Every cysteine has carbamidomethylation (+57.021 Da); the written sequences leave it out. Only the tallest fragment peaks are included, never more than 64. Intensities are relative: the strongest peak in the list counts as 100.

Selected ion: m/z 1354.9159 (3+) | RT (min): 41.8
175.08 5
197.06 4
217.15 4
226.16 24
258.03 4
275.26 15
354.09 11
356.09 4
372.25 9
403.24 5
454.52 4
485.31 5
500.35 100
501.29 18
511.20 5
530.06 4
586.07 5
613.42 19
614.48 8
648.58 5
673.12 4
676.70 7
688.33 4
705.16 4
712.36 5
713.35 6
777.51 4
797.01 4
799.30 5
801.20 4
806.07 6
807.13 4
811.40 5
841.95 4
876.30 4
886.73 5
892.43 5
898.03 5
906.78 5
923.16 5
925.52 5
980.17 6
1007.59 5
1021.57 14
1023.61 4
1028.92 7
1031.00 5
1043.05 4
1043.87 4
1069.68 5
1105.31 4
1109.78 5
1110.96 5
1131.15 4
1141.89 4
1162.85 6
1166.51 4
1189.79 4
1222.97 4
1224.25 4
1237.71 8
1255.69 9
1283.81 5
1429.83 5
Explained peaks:
m/z 275.26: y2+ +KK
m/z 403.24: y3+ +Q
m/z 500.35: y4+ +P
m/z 613.42: y5+ +I
m/z 1069.68: y9+
m/z 1255.69: y11+ +GE
m/z 1429.83: y13+ +SS
m/z 1237.71: y11-H2O+
m/z 175.08: a2+
m/z 501.29: y4+ M+1
m/z 614.48: y5+ M+1
Likeliest peptide: MAPPPKEVEEDSEDEEMSEDEDDSSGEEEVVIPQKK
ID confidence: 90%
Runners-up: n/a
Modifications: none | Chemical formula: C166H260N40O74S2 | Monoisotopic mass: 4061.7253 Da | Intensity explained: 41% | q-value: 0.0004 | Protein match: Nucleolin (Ncl, P09405) | Neutral mass: 4061.726 Da | Order not shown by the fragments: M1-D23, G26-E27, E28-V31

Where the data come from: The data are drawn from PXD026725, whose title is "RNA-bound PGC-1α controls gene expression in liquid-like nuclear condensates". This sample is of Mus musculus origin. Digestion protease: trypsin. Low-resolution MS/MS; allow 0.5 m/z on fragment masses.